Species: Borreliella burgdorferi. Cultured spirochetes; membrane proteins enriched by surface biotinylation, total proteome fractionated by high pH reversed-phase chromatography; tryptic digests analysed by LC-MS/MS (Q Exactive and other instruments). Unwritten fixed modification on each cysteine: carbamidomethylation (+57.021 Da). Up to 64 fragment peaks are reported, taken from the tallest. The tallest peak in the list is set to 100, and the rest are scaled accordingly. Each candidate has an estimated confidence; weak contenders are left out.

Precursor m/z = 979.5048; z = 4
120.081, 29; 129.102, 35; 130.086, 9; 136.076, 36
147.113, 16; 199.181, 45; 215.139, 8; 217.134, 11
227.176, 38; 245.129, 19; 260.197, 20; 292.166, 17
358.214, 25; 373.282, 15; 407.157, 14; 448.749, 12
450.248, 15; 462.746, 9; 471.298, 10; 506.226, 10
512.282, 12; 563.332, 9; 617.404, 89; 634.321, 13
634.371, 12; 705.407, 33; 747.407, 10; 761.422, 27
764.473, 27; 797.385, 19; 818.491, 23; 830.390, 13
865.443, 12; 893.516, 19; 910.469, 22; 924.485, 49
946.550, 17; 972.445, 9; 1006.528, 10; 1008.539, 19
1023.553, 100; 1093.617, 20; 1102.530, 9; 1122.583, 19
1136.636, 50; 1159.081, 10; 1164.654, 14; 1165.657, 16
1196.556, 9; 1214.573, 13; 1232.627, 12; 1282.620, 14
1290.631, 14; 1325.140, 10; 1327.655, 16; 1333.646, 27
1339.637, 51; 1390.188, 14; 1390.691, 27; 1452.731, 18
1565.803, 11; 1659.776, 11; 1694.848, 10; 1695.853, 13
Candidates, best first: {"ILYKNEYVLLSDFLEDHKELLGCNN[+0.9840]EFPFLLK": 0.95}
Modifications: deamidation on N25 | Monoisotopic mass: 3913.9852 Da | Order not fixed by the main ion series: Y3-E6, S11-D12, E15-K18, P28-F29
Peak assignments: 147.113 = y1 | 260.197 = y2 | 373.282 = y3 | 617.404 = y5 | 764.473 = y6 | 893.516 = y7 | 1008.539 = y8 | 1122.583 = y9 | 1282.620 = y10 | 1339.637 = y11 | 1452.731 = y12 | 1565.803 = y13 | 1694.848 = y14 | 1102.530 = y18 2+ | 1159.081 = y19 2+ | 1232.627 = y20 2+ | 1333.646 = y22 2+ | 1390.188 = y23 2+ | 227.176 = b2 | 761.422 = b6 | 924.485 = b7 | 462.746 = b7 2+ | 1023.553 = b8 | 512.282 = b8 2+ | 1136.636 = b9 | 129.102 = y1-H2O | 130.086 = y1-NH3 | 1325.140 = y22-NH3 2+ | 1006.528 = b8-NH3 | 199.181 = a2 | 217.134 = int(FP-CO) | 245.129 = int(FP) | 292.166 = int(YK) | 358.214 = int(PFL) | 407.157 = int(NEY) | 471.298 = int(PFLL) | 506.226 = int(NEYV) | 120.081 = imm(F) | 136.076 = imm(Y) | 1390.691 = y23 2+ 13C | 1695.853 = y14 13C